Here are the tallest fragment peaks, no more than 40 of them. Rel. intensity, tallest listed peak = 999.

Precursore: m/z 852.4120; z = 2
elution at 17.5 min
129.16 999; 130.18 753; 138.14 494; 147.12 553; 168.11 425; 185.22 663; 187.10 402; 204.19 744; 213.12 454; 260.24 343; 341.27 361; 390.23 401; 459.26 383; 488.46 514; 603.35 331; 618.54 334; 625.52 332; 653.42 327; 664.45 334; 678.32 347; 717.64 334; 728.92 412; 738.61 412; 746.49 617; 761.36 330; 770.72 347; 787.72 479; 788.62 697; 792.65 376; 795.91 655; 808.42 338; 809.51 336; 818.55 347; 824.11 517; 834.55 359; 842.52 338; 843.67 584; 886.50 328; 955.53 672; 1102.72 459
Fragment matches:
129.16: y1-H2O
147.12: y1
185.22: a2
213.12: b2
260.24: y2
341.27: b3
488.46: y4
746.49: y12++
795.91: y13++
818.55: y7
843.67: prec-H2O++
886.50: b7
955.53: y8
1102.72: y9
Best hit: IVQC[Carbamidomethyl]TFHNESNNLK
Probability: 99%
Runners-up: n/a
Modifications: carbamidomethylation on C4 | Calculated mass: 1702.8097 Da | Mass error: -0.2 ppm | Share of listed intensity explained: 41% | Backbone bonds with an ion: 9 of 13 | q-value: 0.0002 | Measured neutral mass: 1702.809 Da | Order not shown by the fragments: C4-T5, N8-S10

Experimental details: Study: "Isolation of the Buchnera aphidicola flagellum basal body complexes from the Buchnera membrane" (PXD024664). Sampled organism(s): Buchnera aphidicola str. APS (Acyrthosiphon pisum). The digesting enzyme was trypsin. Instrument = Orbitrap Fusion. Low-resolution MS/MS; allow 0.5 m/z on fragment masses.